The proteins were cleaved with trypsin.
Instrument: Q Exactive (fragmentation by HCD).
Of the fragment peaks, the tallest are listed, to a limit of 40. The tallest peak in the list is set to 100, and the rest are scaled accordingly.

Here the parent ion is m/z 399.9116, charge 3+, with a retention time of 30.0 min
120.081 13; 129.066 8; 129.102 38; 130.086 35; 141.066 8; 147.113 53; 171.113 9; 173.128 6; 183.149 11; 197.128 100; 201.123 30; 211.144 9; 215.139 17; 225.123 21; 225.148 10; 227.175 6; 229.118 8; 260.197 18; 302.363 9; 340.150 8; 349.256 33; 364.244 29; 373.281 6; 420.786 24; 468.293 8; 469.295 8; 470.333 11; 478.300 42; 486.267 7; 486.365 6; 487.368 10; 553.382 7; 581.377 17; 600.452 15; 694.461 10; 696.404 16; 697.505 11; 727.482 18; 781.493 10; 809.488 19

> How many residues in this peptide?
It has 10 residues.

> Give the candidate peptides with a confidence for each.
1. ELDLTRPLLK (0.99)

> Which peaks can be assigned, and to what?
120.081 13 n/a; 129.066 8 n/a; 129.102 38 y1-18; 130.086 35 y1-17; 141.066 8 n/a; 147.113 53 y1; 171.113 9 n/a; 173.128 6 n/a; 183.149 11 n/a; 197.128 100 n/a; 201.123 30 n/a; 211.144 9 n/a; 215.139 17 a2; 225.123 21 b2-18; 225.148 10 n/a; 227.175 6 n/a; 229.118 8 n/a; 260.197 18 y2; 302.363 9 n/a; 340.150 8 b3-18; 349.256 33 n/a; 364.244 29 y6^2; 373.281 6 y3; 420.786 24 y7^2; 468.293 8 internal-LTRP; 469.295 8 y8-18^2; 470.333 11 y4; 478.300 42 y8^2; 486.267 7 internal-DLTR; 486.365 6 n/a; 487.368 10 n/a; 553.382 7 n/a; 581.377 17 n/a; 600.452 15 n/a; 694.461 10 n/a; 696.404 16 n/a; 697.505 11 n/a; 727.482 18 y6; 781.493 10 n/a; 809.488 19 n/a

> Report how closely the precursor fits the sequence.
The calculated m/z comes out at 399.9116, for an error of +0.1 ppm.

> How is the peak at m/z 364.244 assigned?
The ion observed at m/z 364.244 is y6^2. It represents the last 6 residues (TRPLLK), charge 2+.

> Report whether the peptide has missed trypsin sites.
None were missed.